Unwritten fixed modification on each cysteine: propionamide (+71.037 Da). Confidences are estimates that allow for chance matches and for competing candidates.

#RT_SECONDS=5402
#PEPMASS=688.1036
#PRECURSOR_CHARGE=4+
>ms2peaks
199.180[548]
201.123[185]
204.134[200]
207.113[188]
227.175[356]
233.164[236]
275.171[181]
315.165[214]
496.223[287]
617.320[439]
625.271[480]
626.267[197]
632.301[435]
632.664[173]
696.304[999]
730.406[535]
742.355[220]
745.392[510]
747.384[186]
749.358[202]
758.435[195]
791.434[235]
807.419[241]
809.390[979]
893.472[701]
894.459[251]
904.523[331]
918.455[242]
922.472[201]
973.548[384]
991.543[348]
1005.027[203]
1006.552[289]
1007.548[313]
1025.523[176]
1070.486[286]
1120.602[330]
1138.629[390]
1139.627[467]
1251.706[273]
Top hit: VTNVGDGTTHSTALELFLYLNEVAGK [fairly confident]
Mods: none | Formula: C122H193N31O41 | Theoretical neutral mass: 2748.3970 Da | Precursor error: -4.3 ppm | Explained intensity: 24% | Bond coverage: 9 of 25 | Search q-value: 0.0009 | Taxon: Bos taurus | Stretches of unproven order: V1-T2, V4-E15, L16-F17, N21-V23, G25-K26
Assigned peaks: 201.123 is b2; 204.134 is y2; 275.171 is y3; 315.165 is b3; 617.320 is y6; 730.406 is y7; 742.355 is b15 2+; 893.472 is y8; 1006.552 is y9; 1007.548 is y9 M+1
Likely interfering peptide: LLIEHQGISFLLAEMAM[Oxidation]K (3+, m/z 687.37): 227.175 is b2; 496.223 is y4; 696.304 is y6; 791.434 is b7; 809.390 is y7; 904.523 is b8; 922.472 is y8; 1138.629 is b10; 1251.706 is b11

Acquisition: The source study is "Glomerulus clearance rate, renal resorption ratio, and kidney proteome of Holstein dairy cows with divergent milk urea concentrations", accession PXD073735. Derived from Bos taurus. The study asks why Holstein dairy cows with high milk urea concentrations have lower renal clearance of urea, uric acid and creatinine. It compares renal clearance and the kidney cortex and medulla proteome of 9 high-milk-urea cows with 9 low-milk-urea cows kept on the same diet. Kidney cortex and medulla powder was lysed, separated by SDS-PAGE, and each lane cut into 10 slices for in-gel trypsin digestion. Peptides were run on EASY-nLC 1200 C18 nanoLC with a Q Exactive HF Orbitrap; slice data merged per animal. Sample conditions: strain: German Holstein; material: kidney cortex and medulla; medium: total mixed ration, 15% crude protein. The digest was prepared with trypsin. Instrument = Q Exactive HF.